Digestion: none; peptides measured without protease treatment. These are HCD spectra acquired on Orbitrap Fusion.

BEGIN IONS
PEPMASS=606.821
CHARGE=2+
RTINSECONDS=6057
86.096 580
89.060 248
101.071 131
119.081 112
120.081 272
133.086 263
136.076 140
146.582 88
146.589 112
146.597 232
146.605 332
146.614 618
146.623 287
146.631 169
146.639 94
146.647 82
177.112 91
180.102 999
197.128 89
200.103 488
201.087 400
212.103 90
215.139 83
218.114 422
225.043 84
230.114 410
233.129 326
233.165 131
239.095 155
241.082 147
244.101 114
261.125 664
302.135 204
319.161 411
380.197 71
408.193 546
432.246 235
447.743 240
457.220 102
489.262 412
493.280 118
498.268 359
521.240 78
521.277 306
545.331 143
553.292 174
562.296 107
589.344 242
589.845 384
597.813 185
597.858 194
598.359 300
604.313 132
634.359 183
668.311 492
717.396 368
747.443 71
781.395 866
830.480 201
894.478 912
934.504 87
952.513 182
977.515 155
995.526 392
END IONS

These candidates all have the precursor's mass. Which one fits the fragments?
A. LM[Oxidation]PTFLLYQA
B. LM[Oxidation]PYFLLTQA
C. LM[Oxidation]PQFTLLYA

Answer: B
A count of matched b and y ions gives 4 for A, 11 for B and 2 for C.

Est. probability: 99%
Peak labels:
m/z 218.114: y2
m/z 319.161: y3
m/z 432.246: y4
m/z 545.331: y5
m/z 952.513: y8
m/z 261.125: b2
m/z 521.240: b4
m/z 668.311: b5
m/z 781.395: b6
m/z 894.478: b7
m/z 995.526: b8
m/z 200.103: y2-H2O
m/z 201.087: y2-NH3
m/z 302.135: y3-NH3
m/z 934.504: y8-H2O
m/z 197.128: b2-CH4SO
m/z 604.313: b5-CH4SO
m/z 717.396: b6-CH4SO
m/z 830.480: b7-CH4SO
m/z 977.515: b8-H2O
m/z 233.129: a2
m/z 597.813: prec-H2O^2
m/z 212.103: TQ-H2O internal
m/z 215.139: LT internal
m/z 230.114: TQ internal
m/z 408.193: PYF internal
m/z 521.277: PYFL internal
m/z 634.359: PYFLL internal
m/z 86.096: L/I immonium
m/z 101.071: Q immonium
m/z 120.081: F immonium
m/z 136.076: Y immonium